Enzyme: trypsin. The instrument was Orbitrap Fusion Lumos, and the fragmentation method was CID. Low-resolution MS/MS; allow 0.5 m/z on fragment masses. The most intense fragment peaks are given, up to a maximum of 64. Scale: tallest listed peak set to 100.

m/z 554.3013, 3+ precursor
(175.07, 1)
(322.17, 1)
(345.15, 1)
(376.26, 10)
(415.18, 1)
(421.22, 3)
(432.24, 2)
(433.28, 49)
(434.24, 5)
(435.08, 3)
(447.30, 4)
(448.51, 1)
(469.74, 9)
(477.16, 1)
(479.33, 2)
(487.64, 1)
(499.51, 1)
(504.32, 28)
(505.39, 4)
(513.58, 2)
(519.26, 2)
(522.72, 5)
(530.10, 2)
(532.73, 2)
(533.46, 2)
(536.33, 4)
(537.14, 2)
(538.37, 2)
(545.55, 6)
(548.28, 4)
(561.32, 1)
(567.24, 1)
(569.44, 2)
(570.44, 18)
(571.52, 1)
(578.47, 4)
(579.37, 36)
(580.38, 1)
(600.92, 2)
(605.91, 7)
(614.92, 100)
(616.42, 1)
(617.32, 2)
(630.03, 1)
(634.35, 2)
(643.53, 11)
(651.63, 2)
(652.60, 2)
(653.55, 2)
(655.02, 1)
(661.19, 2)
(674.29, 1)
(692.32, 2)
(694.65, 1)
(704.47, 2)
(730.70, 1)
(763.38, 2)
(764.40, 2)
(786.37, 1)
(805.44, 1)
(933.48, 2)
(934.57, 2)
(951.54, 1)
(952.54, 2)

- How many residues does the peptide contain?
  Residues: 14.

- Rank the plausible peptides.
  #1 RPGEEGTVMSLAGK(tmt) (very strong, 98%)

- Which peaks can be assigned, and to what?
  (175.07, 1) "unassigned"
(322.17, 1) "unassigned"
(345.15, 1) "unassigned"
(376.26, 10) "y1"
(415.18, 1) "unassigned"
(421.22, 3) "unassigned"
(432.24, 2) "unassigned"
(433.28, 49) "y2"
(434.24, 5) "y2 isotope"
(435.08, 3) "unassigned"
(447.30, 4) "unassigned"
(448.51, 1) "unassigned"
(469.74, 9) "unassigned"
(477.16, 1) "unassigned"
(479.33, 2) "unassigned"
(487.64, 1) "unassigned"
(499.51, 1) "unassigned"
(504.32, 28) "y3"
(505.39, 4) "y3 isotope"
(513.58, 2) "unassigned"
(519.26, 2) "unassigned"
(522.72, 5) "b10^2"
(530.10, 2) "unassigned"
(532.73, 2) "unassigned"
(533.46, 2) "unassigned"
(536.33, 4) "unassigned"
(537.14, 2) "unassigned"
(538.37, 2) "unassigned"
(545.55, 6) "unassigned"
(548.28, 4) "unassigned"
(561.32, 1) "unassigned"
(567.24, 1) "unassigned"
(569.44, 2) "unassigned"
(570.44, 18) "b11-H2O^2"
(571.52, 1) "unassigned"
(578.47, 4) "unassigned"
(579.37, 36) "b11^2"
(580.38, 1) "unassigned"
(600.92, 2) "unassigned"
(605.91, 7) "b12-H2O^2"
(614.92, 100) "b12^2"
(616.42, 1) "unassigned"
(617.32, 2) "unassigned"
(630.03, 1) "unassigned"
(634.35, 2) "unassigned"
(643.53, 11) "b13^2"
(651.63, 2) "unassigned"
(652.60, 2) "unassigned"
(653.55, 2) "unassigned"
(655.02, 1) "unassigned"
(661.19, 2) "unassigned"
(674.29, 1) "unassigned"
(692.32, 2) "unassigned"
(694.65, 1) "unassigned"
(704.47, 2) "unassigned"
(730.70, 1) "unassigned"
(763.38, 2) "unassigned"
(764.40, 2) "unassigned"
(786.37, 1) "unassigned"
(805.44, 1) "unassigned"
(933.48, 2) "unassigned"
(934.57, 2) "unassigned"
(951.54, 1) "unassigned"
(952.54, 2) "unassigned"

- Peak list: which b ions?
  b10, b11, b12 and b13.